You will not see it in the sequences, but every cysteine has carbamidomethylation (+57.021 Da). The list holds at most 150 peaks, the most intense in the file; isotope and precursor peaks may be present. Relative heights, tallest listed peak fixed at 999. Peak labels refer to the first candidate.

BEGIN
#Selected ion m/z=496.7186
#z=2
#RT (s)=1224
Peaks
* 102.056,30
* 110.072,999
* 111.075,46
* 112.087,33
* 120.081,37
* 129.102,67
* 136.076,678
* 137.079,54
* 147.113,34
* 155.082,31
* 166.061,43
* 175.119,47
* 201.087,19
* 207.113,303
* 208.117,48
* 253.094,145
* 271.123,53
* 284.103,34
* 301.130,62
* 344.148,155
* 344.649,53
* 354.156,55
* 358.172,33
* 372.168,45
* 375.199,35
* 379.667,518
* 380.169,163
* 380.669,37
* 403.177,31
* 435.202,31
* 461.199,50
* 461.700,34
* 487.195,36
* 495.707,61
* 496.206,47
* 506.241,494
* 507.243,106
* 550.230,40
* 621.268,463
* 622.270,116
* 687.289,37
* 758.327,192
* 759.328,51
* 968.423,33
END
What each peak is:
mz,ion
375.199,y3 +REA
506.241,y4 +M
621.268,y5 +D
758.327,y6 +H
379.667,y6++
461.199,y7++ +Y
372.168,b3 +AYH
487.195,b4 +D
201.087,y2-H2O
358.172,y3-NH3
354.156,b3-H2O
207.113,a2
253.094,internal HD
301.130,internal YH
403.177,internal DMR
102.056,immonium E
110.072,immonium H
112.087,immonium R-NH3
136.076,immonium Y
111.075,immonium H iso1
137.079,immonium Y iso1
208.117,a2 iso1
380.169,y6++ iso1
380.669,y6++ iso2
461.700,y7++ iso1
507.243,y4 iso1
622.270,y5 iso1
759.328,y6 iso1
Top candidate: AYHDMREA
Match confidence: 0.99
PTMs: none
Chemical formula: C41H61N13O14S
Calculated mass: 991.4182 Da
Explained intensity: 86%
Bonds covered: 5 of 7
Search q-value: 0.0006
Measured neutral mass: 991.423 Da
Specificity: one end was not made by the enzyme
Residues the ladder does not order: R6-A8

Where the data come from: Sample from Equus caballus. Sample conditions: material: synovial fluid; extract: ProteoMiner depleted. The digestion used trypsin. Spectrometer: Q Exactive.